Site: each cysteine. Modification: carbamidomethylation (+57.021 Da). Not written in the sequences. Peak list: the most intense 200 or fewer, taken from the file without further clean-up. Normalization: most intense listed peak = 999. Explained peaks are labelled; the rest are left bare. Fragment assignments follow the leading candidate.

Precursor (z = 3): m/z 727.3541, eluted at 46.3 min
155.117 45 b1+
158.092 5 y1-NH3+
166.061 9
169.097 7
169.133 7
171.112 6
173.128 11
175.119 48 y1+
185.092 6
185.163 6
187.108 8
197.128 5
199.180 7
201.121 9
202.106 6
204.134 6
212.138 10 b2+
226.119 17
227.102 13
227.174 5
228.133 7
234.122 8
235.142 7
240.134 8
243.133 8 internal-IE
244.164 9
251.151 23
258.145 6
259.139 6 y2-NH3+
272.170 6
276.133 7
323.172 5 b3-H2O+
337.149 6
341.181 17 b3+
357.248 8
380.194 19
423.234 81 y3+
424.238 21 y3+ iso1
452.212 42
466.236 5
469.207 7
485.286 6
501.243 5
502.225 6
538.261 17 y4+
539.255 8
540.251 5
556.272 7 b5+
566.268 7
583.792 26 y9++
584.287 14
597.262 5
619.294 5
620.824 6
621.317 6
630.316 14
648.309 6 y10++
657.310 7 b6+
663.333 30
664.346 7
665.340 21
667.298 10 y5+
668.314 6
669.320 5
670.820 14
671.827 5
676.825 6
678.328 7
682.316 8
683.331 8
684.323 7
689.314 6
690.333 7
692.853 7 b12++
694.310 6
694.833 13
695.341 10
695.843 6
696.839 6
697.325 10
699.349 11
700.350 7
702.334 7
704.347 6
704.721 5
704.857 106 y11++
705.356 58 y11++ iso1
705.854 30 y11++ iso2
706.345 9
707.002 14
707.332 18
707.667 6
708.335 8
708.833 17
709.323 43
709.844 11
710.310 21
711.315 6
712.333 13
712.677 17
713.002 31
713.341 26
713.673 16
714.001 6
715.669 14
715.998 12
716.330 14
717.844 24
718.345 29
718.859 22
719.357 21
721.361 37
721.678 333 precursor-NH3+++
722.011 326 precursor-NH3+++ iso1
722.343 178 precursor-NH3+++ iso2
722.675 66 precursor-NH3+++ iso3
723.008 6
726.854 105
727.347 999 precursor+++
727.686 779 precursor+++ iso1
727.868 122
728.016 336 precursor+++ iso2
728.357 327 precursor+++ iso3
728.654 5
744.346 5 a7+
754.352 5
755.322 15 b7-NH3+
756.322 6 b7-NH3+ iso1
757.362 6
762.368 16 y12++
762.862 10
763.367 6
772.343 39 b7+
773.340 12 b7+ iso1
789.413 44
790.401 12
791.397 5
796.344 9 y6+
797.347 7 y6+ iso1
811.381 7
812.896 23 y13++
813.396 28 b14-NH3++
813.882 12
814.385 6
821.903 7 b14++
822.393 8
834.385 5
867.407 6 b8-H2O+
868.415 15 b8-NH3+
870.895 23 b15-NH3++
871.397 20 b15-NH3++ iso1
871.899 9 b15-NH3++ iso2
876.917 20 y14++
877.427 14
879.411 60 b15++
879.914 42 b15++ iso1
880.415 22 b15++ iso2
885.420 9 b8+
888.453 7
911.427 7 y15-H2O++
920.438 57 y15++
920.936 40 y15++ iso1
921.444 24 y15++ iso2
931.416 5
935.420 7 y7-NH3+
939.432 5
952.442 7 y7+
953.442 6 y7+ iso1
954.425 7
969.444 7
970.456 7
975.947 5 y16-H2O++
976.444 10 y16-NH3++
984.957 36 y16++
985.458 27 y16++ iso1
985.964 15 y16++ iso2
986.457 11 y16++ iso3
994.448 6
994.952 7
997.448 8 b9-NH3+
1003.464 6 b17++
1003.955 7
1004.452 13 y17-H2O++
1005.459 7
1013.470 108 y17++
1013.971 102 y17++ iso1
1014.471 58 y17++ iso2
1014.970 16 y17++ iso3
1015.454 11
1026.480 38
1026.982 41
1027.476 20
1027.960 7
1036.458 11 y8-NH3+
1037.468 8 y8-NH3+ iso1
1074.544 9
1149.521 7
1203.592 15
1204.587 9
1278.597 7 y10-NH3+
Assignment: (+26.02)-KGESQTDIEITREEDFTR (confidence 0.90)
Calculated monoisotopic mass: 2179.0393 Da
Bond coverage: 15 of 17
Source protein: T-complex protein 1 subunit gamma (Cct3, P80318)
Taxon: Mus musculus
Neutral mass: 2179.040 Da

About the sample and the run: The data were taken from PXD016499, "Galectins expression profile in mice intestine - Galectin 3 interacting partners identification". Organism(s): Mus musculus. Sample conditions: strain: C57BL/6; material: jejunum enterocytes. For digestion, trypsin was used. How were the ions fragmented? By HCD.